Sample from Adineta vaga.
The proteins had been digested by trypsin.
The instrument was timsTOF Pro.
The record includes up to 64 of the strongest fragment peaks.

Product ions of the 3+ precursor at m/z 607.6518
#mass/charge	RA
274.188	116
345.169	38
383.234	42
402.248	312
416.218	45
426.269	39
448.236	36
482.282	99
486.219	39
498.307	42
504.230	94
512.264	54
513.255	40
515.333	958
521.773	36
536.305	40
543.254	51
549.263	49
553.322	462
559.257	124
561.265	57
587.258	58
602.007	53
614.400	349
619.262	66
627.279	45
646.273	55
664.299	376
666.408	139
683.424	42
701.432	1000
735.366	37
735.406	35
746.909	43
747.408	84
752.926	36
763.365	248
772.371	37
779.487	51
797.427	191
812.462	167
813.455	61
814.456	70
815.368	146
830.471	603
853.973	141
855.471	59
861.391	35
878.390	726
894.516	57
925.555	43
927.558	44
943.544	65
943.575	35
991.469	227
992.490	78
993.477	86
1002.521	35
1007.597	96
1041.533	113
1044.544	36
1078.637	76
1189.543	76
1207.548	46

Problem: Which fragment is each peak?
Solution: 274.188 = y2+ +VR; 402.248 = y3+ +Q; 515.333 = y4+ +L; 614.400 = y5+ +V; 701.432 = y6+ +S; 830.471 = y7+ +E; 943.544 = y8+ +L; 549.263 = b5+; 664.299 = b6+ +D; 763.365 = b7+ +V; 878.390 = b8+ +D; 991.469 = b9+ +L; 1207.548 = b11+ +ES; 498.307 = y4-NH3+; 683.424 = y6-H2O+; 812.462 = y7-H2O+; 813.455 = y7-NH3+; 925.555 = y8-H2O+; 1189.543 = b11-H2O+; 735.366 = a7+

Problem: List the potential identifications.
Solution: KMSTTDVDLESVLQVR 0.99

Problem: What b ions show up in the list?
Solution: b5, b6, b7, b8, b9 and b11.

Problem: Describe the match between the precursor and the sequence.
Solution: The theoretical m/z is 607.6523, which gives an error of -0.8 ppm.

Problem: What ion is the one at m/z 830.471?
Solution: That peak, m/z 830.471, is y7+: the last 7 residues (ESVLQVR), charge 1+.

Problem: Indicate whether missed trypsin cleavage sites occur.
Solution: 1, after K1.